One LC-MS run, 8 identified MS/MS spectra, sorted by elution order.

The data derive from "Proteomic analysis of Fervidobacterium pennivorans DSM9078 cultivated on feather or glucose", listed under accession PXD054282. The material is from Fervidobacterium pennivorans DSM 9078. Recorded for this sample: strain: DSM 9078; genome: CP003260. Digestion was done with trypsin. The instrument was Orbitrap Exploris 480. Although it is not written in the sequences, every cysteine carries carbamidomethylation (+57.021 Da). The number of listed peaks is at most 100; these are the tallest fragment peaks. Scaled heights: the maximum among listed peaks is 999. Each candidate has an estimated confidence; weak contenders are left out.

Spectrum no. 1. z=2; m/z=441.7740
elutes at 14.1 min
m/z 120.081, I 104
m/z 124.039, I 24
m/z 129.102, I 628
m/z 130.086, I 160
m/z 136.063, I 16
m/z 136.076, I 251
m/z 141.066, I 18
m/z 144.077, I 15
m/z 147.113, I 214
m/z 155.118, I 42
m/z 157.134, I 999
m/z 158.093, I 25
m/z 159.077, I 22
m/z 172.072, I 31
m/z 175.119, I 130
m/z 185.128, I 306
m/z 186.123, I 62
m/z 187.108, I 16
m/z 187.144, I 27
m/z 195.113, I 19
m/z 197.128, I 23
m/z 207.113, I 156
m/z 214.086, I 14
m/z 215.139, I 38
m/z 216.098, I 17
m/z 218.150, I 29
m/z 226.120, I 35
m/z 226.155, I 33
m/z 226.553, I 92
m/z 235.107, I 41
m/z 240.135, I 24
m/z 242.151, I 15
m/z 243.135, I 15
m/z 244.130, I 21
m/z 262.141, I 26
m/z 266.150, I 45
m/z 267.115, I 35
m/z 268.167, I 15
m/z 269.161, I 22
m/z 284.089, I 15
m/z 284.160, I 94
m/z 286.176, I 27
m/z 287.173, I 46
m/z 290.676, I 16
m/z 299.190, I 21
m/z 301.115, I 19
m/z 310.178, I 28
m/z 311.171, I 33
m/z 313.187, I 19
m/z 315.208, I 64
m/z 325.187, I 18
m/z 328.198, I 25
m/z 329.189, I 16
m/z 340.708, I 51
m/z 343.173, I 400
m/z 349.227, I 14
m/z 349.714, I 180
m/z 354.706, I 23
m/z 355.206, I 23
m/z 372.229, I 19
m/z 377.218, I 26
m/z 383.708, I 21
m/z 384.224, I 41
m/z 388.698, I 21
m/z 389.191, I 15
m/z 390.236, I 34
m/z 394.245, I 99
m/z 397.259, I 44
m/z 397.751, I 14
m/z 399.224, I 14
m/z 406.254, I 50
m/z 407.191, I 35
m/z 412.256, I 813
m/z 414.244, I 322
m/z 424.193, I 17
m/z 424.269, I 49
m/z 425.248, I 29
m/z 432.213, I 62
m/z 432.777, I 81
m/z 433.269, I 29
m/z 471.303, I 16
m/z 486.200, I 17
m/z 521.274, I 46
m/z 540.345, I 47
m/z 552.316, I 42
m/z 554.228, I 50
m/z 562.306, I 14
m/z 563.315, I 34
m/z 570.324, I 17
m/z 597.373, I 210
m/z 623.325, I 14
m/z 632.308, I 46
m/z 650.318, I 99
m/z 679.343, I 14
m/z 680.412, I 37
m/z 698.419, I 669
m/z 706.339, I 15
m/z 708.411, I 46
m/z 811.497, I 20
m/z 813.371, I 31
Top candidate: ALTGKPPAK
Certainty: 0.99
Runners-up: none
Fragment matches:
m/z 129.102: y1-H2O
m/z 130.086: y1-NH3
m/z 141.066: TG-H2O internal
m/z 147.113: y1
m/z 157.134: a2
m/z 159.077: TG internal
m/z 185.128: b2
m/z 186.123: GK internal
m/z 187.144: LT-CO internal
m/z 195.113: PP internal
m/z 197.128: LT-H2O internal
m/z 215.139: LT internal
m/z 218.150: y2
m/z 226.155: KP internal
m/z 266.150: PPA internal
m/z 268.167: b3-H2O
m/z 269.161: TGK-H2O internal
m/z 286.176: b3
m/z 287.173: TGK internal
m/z 290.676: y6-NH3^2
m/z 299.190: y6^2
m/z 325.187: b4-H2O
m/z 340.708: y7-H2O^2
m/z 349.714: y7^2
m/z 384.224: TGKP internal
m/z 394.245: y4-H2O
m/z 406.254: y8^2
m/z 412.256: y4
m/z 597.373: y6
m/z 680.412: y7-H2O
m/z 698.419: y7
m/z 811.497: y8

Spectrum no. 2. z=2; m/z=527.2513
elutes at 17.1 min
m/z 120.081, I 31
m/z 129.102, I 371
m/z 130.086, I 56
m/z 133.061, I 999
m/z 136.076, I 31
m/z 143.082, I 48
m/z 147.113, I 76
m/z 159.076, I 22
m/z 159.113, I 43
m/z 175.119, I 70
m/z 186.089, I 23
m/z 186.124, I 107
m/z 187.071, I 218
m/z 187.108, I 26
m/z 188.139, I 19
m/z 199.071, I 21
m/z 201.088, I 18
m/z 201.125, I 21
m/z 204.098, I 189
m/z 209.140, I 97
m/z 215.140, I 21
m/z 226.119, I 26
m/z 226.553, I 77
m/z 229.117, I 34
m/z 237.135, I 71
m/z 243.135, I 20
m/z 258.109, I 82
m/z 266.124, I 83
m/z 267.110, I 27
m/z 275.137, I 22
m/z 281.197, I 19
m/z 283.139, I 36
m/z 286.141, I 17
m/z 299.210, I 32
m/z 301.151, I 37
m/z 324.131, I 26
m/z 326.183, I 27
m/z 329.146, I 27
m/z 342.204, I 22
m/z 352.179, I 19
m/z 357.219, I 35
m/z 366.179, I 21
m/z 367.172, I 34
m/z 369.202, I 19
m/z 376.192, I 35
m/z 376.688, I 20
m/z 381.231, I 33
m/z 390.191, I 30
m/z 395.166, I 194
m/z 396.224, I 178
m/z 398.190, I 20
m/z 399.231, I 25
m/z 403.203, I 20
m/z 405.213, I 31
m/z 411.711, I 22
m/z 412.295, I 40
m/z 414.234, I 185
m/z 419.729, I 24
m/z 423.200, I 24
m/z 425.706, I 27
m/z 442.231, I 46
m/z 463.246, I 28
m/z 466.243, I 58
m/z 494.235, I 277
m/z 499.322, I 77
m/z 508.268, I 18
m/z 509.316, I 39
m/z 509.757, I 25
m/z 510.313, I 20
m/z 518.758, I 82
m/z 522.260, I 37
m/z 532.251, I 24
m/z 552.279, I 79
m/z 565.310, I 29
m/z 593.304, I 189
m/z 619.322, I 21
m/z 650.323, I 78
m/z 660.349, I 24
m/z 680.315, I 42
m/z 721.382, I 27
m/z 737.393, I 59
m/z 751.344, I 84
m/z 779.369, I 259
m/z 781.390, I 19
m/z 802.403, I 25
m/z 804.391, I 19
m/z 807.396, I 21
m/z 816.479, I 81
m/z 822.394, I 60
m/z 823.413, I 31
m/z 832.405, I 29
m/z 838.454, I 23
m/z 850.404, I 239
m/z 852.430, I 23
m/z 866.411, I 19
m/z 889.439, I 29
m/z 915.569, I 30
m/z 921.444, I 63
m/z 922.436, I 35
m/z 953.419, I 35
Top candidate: AGHEVVGEAAN
Certainty: 0.99
Runners-up: none
Fragment matches:
m/z 133.061: y1
m/z 143.082: AA internal
m/z 186.089: y2-H2O
m/z 187.071: y2-NH3
m/z 201.088: EA internal
m/z 201.125: EV-CO internal
m/z 204.098: y2
m/z 229.117: EV internal
m/z 258.109: y3-NH3
m/z 266.124: b3
m/z 267.110: HE internal
m/z 275.137: y3
m/z 286.141: VGE internal
m/z 324.131: GHE internal
m/z 329.146: GEAA internal
m/z 366.179: HEV internal
m/z 367.172: a4
m/z 390.191: b8^2
m/z 395.166: b4
m/z 423.200: GHEV internal
m/z 425.706: b9^2
m/z 466.243: a5
m/z 494.235: b5
m/z 565.310: a6
m/z 593.304: b6
m/z 650.323: b7
m/z 779.369: b8
m/z 850.404: b9
m/z 921.444: b10

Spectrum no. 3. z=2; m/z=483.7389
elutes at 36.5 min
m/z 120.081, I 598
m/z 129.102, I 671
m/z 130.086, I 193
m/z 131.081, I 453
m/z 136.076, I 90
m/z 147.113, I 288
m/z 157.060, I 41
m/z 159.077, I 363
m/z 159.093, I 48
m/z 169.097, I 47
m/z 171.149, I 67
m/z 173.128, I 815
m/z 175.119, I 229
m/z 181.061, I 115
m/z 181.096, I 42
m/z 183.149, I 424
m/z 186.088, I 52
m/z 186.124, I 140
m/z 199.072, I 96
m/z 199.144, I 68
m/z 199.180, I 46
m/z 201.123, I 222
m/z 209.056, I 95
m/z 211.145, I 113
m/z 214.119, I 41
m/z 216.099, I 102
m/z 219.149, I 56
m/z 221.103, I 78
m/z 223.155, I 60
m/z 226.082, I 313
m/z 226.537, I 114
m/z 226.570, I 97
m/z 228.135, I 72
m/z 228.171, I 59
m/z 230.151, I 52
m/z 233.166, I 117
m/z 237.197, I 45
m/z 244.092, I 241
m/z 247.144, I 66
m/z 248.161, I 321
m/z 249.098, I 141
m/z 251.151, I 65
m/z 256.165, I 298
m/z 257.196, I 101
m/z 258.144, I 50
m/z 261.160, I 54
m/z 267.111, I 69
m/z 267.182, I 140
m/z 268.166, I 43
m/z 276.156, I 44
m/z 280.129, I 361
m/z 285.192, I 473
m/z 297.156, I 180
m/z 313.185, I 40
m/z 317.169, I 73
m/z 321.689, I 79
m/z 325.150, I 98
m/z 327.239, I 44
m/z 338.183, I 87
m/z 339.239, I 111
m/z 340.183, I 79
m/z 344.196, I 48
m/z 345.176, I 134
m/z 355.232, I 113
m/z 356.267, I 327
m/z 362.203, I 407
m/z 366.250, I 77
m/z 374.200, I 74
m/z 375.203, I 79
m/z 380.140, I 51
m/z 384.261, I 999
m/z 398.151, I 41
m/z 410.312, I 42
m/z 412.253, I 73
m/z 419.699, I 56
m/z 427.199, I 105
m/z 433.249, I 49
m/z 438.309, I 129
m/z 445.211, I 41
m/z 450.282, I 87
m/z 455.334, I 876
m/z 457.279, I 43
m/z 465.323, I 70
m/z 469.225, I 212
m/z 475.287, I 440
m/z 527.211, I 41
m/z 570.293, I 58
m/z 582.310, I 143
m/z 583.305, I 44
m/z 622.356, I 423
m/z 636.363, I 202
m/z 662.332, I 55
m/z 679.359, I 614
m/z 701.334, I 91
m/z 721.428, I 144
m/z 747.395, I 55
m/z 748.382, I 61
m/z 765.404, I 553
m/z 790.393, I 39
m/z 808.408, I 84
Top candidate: SAEPLMYR
Certainty: 0.90
Runners-up: none
Fragment matches:
m/z 131.081: a2
m/z 136.076: imm(Y)
m/z 159.077: b2
m/z 175.119: y1
m/z 338.183: y2
m/z 340.183: y5^2
m/z 469.225: y3
m/z 582.310: y4
m/z 662.332: y5-NH3
m/z 679.359: y5
m/z 790.393: y6-H2O
m/z 808.408: y6

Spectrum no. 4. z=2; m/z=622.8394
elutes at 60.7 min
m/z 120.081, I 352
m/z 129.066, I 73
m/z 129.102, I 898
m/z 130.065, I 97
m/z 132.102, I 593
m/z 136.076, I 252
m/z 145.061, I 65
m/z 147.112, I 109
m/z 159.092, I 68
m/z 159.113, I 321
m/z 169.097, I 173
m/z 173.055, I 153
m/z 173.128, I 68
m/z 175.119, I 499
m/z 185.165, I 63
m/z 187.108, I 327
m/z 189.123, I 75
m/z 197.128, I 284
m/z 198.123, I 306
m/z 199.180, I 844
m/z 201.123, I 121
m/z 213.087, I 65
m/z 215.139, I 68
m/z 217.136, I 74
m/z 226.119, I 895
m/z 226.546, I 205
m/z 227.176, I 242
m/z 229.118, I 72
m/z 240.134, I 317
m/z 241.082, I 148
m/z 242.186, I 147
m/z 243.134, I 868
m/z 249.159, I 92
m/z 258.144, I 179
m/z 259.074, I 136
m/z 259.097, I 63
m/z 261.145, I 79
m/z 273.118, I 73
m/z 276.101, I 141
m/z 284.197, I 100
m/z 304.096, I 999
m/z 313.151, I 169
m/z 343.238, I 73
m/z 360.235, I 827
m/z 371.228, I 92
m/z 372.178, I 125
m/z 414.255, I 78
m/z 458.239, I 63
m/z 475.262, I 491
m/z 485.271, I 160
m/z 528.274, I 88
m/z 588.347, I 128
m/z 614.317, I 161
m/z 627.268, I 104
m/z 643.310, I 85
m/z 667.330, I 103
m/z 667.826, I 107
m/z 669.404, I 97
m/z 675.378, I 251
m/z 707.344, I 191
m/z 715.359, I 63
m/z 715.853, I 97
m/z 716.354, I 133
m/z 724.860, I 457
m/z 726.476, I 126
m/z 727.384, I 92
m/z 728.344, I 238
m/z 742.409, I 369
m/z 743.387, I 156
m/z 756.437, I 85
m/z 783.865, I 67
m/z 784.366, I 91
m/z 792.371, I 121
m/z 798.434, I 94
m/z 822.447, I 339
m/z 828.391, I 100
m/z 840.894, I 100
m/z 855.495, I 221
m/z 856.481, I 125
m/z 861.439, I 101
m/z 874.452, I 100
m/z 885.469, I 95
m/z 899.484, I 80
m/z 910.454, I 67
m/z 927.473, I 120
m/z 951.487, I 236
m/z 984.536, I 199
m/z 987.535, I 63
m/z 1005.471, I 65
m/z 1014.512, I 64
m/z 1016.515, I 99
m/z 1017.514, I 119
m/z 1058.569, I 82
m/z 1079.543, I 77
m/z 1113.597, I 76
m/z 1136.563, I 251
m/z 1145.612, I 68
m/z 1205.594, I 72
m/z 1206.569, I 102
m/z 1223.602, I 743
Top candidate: VSALKQDIEEL
Certainty: 0.99
Runners-up: none
Fragment matches:
m/z 132.102: y1
m/z 159.113: a2
m/z 169.097: b2-H2O
m/z 187.108: b2
m/z 240.134: b3-H2O
m/z 243.134: y2-H2O
m/z 258.144: b3
m/z 261.145: y2
m/z 371.228: b4
m/z 372.178: y3-H2O
m/z 485.271: y8-H2O^2
m/z 728.344: y6-H2O
m/z 742.409: b7
m/z 855.495: b8
m/z 874.452: y7
m/z 984.536: b9
m/z 987.535: y8
m/z 1058.569: y9
m/z 1145.612: y10

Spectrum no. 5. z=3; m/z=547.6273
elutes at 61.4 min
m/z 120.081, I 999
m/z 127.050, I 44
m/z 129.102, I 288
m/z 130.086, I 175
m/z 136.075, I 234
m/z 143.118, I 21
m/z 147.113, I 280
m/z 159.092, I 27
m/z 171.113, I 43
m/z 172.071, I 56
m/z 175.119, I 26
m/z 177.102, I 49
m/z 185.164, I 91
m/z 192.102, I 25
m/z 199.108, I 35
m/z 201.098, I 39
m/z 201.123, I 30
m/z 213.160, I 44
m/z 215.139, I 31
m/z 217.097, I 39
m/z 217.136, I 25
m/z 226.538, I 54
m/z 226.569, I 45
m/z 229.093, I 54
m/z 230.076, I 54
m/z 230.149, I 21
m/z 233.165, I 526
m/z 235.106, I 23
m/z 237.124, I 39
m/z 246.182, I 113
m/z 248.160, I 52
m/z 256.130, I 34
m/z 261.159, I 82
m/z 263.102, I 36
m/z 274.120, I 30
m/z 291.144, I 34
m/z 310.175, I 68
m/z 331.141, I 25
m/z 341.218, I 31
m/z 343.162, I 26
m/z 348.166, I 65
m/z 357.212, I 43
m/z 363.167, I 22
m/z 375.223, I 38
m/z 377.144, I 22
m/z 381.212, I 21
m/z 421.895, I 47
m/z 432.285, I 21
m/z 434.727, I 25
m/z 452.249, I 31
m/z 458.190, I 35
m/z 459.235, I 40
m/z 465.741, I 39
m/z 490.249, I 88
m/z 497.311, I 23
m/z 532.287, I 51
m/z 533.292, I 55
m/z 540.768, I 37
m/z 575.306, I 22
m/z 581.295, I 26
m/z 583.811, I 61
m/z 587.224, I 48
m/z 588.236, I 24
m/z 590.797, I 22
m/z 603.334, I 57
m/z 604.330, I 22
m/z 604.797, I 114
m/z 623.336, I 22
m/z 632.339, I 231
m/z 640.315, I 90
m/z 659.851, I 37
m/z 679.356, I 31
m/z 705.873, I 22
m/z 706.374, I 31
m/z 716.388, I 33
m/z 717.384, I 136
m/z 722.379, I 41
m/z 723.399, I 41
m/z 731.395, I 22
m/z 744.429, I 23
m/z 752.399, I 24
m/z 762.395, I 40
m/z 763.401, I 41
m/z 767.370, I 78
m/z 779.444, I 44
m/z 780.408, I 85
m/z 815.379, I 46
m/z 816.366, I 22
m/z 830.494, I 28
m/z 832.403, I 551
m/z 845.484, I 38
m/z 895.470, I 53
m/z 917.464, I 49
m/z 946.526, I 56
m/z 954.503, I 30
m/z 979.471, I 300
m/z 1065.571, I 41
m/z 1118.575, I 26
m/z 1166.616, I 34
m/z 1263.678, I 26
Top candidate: LRFDFTHYQALTK via the M+1 peak
Certainty: 0.98
Runners-up: none
Fragment matches:
m/z 120.081: imm(F)
m/z 129.102: y1-H2O
m/z 130.086: y1-NH3
m/z 136.075: imm(Y)
m/z 147.113: y1
m/z 230.149: y2-H2O
m/z 248.160: y2
m/z 363.167: YQA internal
m/z 432.285: y4
m/z 459.235: b7^2
m/z 532.287: b4
m/z 533.292: b4+i
m/z 540.768: b8^2
m/z 604.797: b9^2
m/z 640.315: b10^2
m/z 679.356: b5
m/z 706.374: y6-NH3
m/z 723.399: y6
m/z 762.395: b6-H2O
m/z 763.401: b6-H2O+i
m/z 780.408: b6
m/z 917.464: b7

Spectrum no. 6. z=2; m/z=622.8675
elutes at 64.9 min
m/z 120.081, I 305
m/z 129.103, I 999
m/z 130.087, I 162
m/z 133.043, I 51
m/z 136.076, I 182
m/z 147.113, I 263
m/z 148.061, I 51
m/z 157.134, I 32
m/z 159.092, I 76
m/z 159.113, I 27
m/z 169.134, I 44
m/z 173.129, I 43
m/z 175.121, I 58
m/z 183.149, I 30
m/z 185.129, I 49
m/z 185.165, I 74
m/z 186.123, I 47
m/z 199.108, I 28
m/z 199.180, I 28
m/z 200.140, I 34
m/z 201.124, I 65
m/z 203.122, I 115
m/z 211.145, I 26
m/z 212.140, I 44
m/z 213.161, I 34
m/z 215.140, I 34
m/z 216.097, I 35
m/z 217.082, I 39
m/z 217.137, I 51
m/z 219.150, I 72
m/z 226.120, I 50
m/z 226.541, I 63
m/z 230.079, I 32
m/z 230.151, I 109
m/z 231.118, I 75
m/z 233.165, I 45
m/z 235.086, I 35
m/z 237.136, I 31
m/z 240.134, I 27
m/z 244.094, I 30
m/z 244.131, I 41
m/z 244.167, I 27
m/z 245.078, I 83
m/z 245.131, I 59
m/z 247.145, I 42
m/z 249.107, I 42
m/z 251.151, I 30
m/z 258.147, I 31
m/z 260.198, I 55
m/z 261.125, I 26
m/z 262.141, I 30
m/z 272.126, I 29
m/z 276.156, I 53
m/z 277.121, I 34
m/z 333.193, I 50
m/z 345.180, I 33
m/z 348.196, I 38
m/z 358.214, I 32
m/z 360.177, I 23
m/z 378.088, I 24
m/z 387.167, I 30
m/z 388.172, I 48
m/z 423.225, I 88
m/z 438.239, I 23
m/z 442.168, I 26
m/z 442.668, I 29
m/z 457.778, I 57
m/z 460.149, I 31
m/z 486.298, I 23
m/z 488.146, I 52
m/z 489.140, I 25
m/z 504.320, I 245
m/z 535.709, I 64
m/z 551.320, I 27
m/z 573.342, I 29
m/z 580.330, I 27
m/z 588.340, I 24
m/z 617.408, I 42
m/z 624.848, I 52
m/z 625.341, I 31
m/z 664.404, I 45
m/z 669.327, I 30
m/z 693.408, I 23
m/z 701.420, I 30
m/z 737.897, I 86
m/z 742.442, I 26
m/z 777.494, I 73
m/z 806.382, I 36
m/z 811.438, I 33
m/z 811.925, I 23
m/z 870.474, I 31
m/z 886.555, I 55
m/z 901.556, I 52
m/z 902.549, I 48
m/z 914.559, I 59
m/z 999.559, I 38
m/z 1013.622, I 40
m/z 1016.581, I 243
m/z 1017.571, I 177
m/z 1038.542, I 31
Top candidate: MVVHLLLAGYK via the M+1 peak
Certainty: 0.99
Runners-up: none
Fragment matches:
m/z 129.103: y1-H2O
m/z 130.087: y1-NH3
m/z 136.076: imm(Y)
m/z 147.113: y1
m/z 203.122: a2
m/z 231.118: b2
m/z 438.239: y4
m/z 457.778: y8^2
m/z 551.320: y5
m/z 580.330: b5
m/z 664.404: y6
m/z 693.408: b6
m/z 777.494: y7
m/z 914.559: y8
m/z 1013.622: y9

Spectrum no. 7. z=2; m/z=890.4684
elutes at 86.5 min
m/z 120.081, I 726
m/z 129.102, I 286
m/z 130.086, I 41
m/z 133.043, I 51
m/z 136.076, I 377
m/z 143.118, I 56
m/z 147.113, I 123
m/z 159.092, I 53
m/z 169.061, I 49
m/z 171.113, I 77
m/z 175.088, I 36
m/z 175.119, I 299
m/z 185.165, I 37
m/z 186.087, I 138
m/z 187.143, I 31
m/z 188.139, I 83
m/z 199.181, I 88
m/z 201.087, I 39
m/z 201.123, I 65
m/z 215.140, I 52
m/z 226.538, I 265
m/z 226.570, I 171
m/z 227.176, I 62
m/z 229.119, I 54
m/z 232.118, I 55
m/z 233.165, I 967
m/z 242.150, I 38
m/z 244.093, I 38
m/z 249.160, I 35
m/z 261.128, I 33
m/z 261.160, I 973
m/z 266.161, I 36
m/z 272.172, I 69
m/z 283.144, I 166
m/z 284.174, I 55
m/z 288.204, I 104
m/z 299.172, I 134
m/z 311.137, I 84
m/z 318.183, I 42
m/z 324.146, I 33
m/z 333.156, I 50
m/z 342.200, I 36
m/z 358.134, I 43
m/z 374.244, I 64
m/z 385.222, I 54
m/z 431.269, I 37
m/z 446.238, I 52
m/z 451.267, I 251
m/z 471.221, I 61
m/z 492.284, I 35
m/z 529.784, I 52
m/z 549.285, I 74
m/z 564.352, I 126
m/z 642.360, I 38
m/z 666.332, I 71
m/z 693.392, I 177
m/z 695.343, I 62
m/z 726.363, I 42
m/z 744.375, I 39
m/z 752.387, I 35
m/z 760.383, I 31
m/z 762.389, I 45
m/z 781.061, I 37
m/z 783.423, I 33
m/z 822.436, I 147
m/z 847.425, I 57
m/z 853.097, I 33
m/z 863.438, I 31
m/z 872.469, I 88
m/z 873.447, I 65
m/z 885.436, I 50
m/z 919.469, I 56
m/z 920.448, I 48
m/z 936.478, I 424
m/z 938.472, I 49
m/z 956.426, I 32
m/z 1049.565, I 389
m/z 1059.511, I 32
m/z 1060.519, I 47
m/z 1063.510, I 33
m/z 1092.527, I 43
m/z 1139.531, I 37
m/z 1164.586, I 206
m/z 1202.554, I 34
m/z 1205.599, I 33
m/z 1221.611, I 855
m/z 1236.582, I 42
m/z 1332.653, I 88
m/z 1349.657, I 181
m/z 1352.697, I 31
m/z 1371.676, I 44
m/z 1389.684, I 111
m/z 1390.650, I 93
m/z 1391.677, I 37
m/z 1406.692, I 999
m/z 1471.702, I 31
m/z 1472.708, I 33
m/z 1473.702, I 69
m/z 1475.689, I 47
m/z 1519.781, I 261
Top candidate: FLIGQGDINEEIYLR
Certainty: 0.99
Runners-up: none
Fragment matches:
m/z 120.081: imm(F)
m/z 136.076: imm(Y)
m/z 143.118: IG-CO internal
m/z 171.113: IG internal
m/z 175.119: y1
m/z 186.087: GQ internal
m/z 199.181: LI-CO internal
m/z 201.123: DI-CO internal
m/z 227.176: LI internal
m/z 229.119: DI internal
m/z 233.165: a2
m/z 244.093: NE internal
m/z 261.160: b2
m/z 288.204: y2
m/z 299.172: IGQ internal
m/z 358.134: GQGD internal
m/z 374.244: b3
m/z 431.269: b4
m/z 451.267: y3
m/z 564.352: y4
m/z 666.332: y11-H2O^2
m/z 693.392: y5
m/z 695.343: y12-NH3^2
m/z 822.436: y6
m/z 936.478: y7
m/z 1049.565: y8
m/z 1164.586: y9
m/z 1221.611: y10
m/z 1332.653: y11-NH3
m/z 1406.692: y12
m/z 1519.781: y13

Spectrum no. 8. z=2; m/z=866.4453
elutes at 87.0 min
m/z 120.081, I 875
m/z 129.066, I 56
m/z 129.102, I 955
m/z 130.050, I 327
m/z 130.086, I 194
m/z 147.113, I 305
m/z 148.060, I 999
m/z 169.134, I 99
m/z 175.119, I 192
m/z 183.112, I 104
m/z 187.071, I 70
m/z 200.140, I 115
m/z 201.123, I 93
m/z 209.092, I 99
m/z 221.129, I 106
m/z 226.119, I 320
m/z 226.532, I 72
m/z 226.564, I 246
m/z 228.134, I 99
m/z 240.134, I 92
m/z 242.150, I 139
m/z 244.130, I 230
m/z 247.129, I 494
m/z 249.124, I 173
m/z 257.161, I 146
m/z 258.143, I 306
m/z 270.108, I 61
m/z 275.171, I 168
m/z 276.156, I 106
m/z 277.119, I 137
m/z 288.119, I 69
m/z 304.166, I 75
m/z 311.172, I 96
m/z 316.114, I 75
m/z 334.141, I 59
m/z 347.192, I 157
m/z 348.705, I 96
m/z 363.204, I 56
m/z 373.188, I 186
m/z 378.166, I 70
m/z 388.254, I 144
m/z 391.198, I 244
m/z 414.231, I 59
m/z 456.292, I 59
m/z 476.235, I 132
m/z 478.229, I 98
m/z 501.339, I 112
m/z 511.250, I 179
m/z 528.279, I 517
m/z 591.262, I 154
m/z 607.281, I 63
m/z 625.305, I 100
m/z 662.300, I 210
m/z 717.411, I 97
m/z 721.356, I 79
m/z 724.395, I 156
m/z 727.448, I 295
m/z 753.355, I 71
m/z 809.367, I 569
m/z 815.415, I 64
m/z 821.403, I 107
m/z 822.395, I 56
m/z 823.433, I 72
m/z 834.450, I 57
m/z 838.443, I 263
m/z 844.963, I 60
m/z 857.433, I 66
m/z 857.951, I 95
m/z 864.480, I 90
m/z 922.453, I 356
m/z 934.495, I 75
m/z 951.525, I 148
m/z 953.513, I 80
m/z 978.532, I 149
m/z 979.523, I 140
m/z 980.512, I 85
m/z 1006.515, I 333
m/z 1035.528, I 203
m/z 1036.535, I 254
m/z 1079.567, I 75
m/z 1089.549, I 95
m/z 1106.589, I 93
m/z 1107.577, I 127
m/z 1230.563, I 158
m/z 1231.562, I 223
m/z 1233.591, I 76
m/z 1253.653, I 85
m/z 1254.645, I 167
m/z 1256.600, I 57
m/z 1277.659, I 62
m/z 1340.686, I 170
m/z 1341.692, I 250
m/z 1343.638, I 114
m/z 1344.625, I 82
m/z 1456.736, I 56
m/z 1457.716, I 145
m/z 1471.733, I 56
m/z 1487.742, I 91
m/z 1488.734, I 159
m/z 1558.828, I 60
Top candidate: DKFSFQNFSELLQK via the M+1 peak
Certainty: 0.99
Runners-up: none
Fragment matches:
m/z 120.081: imm(F)
m/z 129.102: y1-H2O
m/z 130.086: y1-NH3
m/z 147.113: y1
m/z 226.119: b2-H2O
m/z 244.130: b2
m/z 257.161: y2-H2O
m/z 258.143: y2-NH3
m/z 275.171: y2
m/z 363.204: a3
m/z 373.188: b3-H2O
m/z 388.254: y3
m/z 391.198: b3
m/z 478.229: b4
m/z 501.339: y4
m/z 607.281: b5-H2O
m/z 625.305: b5
m/z 717.411: y6
m/z 753.355: b6
m/z 857.433: p-NH3^2
m/z 864.480: y7
m/z 978.532: y8
m/z 1089.549: y9-NH3
m/z 1106.589: y9
m/z 1230.563: b10
m/z 1231.562: b10+i
m/z 1253.653: y10
m/z 1340.686: y11
m/z 1341.692: y11+i
m/z 1343.638: b11
m/z 1456.736: b12
m/z 1487.742: y12
m/z 1488.734: y12+i